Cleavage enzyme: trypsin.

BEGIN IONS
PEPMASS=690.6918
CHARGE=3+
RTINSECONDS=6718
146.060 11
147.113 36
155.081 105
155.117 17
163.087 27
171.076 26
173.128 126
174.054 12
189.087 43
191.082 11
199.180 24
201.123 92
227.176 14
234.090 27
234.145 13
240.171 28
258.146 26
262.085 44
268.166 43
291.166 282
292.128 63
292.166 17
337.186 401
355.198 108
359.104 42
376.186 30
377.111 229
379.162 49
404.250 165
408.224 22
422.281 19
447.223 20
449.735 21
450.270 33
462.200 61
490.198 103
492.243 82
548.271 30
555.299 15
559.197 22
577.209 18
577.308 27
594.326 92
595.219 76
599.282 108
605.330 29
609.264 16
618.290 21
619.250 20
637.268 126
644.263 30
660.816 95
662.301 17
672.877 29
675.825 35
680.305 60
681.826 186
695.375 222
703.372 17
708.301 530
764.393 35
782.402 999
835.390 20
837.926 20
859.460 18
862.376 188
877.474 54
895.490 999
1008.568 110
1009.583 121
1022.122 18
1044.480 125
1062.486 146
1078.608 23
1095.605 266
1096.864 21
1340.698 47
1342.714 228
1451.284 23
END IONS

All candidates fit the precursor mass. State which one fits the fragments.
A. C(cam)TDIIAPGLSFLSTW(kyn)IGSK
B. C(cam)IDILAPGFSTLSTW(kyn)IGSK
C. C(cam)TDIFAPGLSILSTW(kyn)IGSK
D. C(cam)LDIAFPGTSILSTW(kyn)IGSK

Chosen: C (C(cam)TDIFAPGLSILSTW(kyn)IGSK). Tally of matched b and y ions: 11 for A, 8 for B, 17 for C and 11 for D.

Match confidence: probable
Fragment annotation:
y1: 147.113
PG internal: 155.081
ST-H2O internal: 171.076
LS-CO internal: 173.128
ST internal: 189.087
IL-CO internal: 199.180
LS internal: 201.123
IL internal: 227.176
a2: 234.090
y2: 234.145
GLS internal: 258.146
b2: 262.085
PGL internal: 268.166
y3: 291.166
TW(kyn) internal: 292.128
PGLS internal: 355.198
b3-H2O: 359.104
DIF internal: 376.186
b3: 377.111
STW(kyn) internal: 379.162
y4: 404.250
DIFA internal: 447.223
a4: 462.200
b4: 490.198
LSTW(kyn) internal: 492.243
y5: 594.326
b5-H2O: 619.250
b5: 637.268
y13-H2O(2+): 672.877
a6: 680.305
y6: 695.375
b6: 708.301
y7-H2O: 764.393
y7: 782.402
b8: 862.376
y8-H2O: 877.474
y8: 895.490
y9: 1008.568
b10-H2O: 1044.480
b10: 1062.486
y10: 1095.605